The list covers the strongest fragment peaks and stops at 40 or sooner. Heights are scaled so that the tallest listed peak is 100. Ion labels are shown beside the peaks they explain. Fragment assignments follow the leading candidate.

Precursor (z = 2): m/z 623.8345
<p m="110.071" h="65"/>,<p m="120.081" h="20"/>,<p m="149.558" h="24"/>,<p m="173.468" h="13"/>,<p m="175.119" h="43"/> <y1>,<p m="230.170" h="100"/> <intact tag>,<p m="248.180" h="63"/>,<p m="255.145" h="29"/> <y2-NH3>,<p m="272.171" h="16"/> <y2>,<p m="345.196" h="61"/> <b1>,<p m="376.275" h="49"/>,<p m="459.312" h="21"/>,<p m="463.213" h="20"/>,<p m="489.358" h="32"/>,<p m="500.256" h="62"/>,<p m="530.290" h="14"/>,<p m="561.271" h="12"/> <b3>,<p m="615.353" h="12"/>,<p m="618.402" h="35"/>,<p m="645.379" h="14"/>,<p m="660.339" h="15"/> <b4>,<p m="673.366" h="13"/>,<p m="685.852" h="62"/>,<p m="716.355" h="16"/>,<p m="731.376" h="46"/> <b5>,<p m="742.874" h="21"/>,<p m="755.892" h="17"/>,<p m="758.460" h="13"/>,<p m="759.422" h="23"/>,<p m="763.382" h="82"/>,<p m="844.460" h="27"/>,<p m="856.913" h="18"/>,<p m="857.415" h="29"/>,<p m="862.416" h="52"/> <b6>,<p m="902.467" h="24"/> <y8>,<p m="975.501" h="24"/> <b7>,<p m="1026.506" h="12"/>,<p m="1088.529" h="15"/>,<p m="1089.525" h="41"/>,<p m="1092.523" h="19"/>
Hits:
1) [TMT6plex]-DSEVAMIPR (99%)
Mods: a TMT 6/10/11-plex tag on the N-terminus
Theoretical neutral mass: 1245.6590 Da
Precursor error: -3.7 ppm
Matched intensity: 33%
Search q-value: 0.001
From protein: Putative L-ascorbic acid binding protein (CTHT_0022710, G0S4G3)
Protein positions: 446-454
Protein's organism: Chaetomium thermophilum
Precursor neutral mass: 1245.654 Da

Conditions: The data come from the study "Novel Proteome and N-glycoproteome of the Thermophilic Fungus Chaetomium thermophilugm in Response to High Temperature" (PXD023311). The sample derives from Thermochaetoides thermophila. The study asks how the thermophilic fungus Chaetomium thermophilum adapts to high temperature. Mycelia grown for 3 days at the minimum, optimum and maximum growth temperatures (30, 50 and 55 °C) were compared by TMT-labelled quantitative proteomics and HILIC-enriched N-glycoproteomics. Enzyme used for proteolysis: trypsin. Fragment spectra were generated by HCD and measured on Q Exactive Plus.